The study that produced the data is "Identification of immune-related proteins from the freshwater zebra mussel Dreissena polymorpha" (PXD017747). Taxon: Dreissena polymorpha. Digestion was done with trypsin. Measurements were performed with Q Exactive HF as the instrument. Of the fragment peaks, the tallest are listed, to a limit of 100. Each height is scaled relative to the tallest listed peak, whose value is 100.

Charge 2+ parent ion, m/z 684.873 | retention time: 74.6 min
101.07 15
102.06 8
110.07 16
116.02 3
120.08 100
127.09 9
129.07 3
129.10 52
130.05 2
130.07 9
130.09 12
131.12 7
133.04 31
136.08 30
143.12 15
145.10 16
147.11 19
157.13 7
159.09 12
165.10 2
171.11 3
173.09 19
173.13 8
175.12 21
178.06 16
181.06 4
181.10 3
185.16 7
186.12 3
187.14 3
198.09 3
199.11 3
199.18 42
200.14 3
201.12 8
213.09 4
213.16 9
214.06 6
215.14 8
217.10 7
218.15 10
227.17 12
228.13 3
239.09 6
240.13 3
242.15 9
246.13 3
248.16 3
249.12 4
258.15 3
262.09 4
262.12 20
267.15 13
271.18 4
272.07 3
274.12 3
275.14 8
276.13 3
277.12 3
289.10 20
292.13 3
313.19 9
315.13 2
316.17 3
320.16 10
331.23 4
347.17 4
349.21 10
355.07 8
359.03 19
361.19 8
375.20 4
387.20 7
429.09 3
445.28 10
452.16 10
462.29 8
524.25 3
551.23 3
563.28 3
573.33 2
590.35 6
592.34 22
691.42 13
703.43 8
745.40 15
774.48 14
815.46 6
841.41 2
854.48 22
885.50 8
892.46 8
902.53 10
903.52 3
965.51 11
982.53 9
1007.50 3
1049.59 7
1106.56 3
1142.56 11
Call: LLC(cam)QYVFNLAK [confident, 99%]
Formula: C64H101N15O16S | Explained intensity: 47% | Bond coverage: 9 of 10
Interpreted peaks:
m/z 101.07: Imm-Q
m/z 120.08: Imm-F
m/z 129.10: y1-H2O
m/z 130.09: y1-NH3
m/z 133.04: Imm-C(cam)
m/z 136.08: Imm-Y
m/z 147.11: y1
m/z 199.18: a2
m/z 200.14: y2-H2O
m/z 201.12: y2-NH3
m/z 218.15: y2
m/z 227.17: b2
m/z 331.23: y3
m/z 361.19: internal-VFN
m/z 375.20: internal-FNL
m/z 387.20: b3
m/z 445.28: y4
m/z 452.16: internal-C(cam)QY
m/z 524.25: internal-YVFN
m/z 551.23: internal-C(cam)QYV
m/z 563.28: y9-NH3++
m/z 592.34: y5
m/z 691.42: y6
m/z 854.48: y7
m/z 965.51: y8-NH3
m/z 982.53: y8
m/z 1142.56: y9
Another precursor seems to contribute: TAFFQALQITTK (2+), giving b2 173.09, y2 248.16, b3 320.16, y3 349.21, y4 462.29, y5 590.35, y6 703.43, y8 902.53, y9 1049.59